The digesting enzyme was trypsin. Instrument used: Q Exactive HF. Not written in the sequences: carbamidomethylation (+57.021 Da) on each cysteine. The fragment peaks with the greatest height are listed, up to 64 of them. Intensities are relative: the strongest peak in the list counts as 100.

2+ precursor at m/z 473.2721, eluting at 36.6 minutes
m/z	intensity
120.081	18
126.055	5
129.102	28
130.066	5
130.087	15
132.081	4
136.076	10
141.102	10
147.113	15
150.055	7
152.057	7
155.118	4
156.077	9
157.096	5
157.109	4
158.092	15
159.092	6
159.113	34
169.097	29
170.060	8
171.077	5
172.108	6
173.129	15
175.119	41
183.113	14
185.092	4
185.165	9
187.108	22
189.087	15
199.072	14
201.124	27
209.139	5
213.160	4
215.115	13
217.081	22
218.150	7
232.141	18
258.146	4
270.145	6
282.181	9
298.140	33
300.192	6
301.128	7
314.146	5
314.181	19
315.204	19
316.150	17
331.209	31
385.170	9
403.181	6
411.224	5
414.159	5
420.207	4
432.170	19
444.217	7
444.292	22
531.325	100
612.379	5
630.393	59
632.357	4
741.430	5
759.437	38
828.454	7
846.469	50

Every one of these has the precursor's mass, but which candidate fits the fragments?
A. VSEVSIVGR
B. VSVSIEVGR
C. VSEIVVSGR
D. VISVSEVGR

A, peptide VSEVSIVGR.

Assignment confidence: very high
Peak identities: y5 at 531.33; y6 at 630.39; y8 at 846.47; y1 at 175.12; y7 at 759.44; a2 at 159.11; b3-H2O at 298.14; y3 at 331.21; b2-H2O at 169.10; VG-CO internal at 129.10; SI internal at 201.12; SE internal at 217.08; b2 at 187.11; y4 at 444.29; y3-NH3 at 314.18; y2 at 232.14; b3 at 316.15; SE-CO internal at 189.09; SI-CO internal at 173.13; y1-NH3 at 158.09; SE-H2O internal at 199.07; SI-H2O internal at 183.11; y2-NH3 at 215.12; IV-CO internal at 185.17; VSI-H2O internal at 282.18; y8-H2O at 828.45; VSI internal at 300.19; SEVS internal at 403.18; y7-H2O at 741.43; VG internal at 157.10; y6-H2O at 612.38; y1-H2O at 157.11; IV internal at 213.16